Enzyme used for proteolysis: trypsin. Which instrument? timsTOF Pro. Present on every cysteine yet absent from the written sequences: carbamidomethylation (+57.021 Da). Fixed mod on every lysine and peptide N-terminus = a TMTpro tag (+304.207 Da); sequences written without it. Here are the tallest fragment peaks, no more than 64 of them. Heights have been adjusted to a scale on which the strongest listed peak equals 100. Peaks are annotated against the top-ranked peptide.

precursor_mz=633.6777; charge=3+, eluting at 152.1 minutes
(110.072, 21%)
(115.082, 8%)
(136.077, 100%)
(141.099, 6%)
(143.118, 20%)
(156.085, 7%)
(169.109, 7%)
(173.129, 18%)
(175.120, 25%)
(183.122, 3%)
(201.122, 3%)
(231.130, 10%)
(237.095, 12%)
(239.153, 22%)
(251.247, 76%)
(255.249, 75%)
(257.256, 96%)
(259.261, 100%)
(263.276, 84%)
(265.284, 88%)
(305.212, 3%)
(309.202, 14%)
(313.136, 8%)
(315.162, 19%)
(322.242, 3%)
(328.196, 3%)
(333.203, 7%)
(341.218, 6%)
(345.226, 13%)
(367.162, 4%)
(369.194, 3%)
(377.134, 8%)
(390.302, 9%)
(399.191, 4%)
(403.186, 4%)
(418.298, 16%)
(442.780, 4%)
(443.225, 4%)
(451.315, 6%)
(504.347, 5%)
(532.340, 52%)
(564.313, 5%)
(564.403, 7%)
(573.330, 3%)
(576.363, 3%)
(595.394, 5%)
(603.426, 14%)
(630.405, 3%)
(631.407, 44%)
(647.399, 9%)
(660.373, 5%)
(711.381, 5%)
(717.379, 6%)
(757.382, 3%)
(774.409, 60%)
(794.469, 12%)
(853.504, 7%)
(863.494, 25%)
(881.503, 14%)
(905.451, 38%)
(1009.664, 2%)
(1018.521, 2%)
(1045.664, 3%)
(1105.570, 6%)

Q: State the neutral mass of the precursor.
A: From (m/z − 1.00728) × 3 we get 1898.011 Da.

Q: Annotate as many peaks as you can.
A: [(175.120, "y_1 +R"), (345.226, "y_3 +GL"), (573.330, "y_5 +ID"), (660.373, "y_6 +S"), (717.379, "y_7 +G"), (774.409, "y_8 +G"), (905.451, "y_9 +M"), (1018.521, "y_10 +I"), (1105.570, "y_11 +S"), (418.298, "b_1 +I"), (532.340, "b_2 +N"), (631.407, "b_3 +V"), (794.469, "b_4 +Y"), (881.503, "b_5 +S"), (328.196, "y_3-17"), (443.225, "y_4-17"), (757.382, "y_8-17"), (863.494, "b_5-18"), (390.302, "a_1"), (504.347, "a_2"), (603.426, "a_3"), (853.504, "a_5"), (136.077, "Imm-Y"), (305.212, "intact tag")]

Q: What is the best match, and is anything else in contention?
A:
1. INVYSIMGGSIDGLR	firm, 99%

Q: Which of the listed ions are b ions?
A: b1, b2, b3, b4 and b5.

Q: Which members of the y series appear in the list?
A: y1, y3, y5, y6, y7, y8, y9, y10 and y11.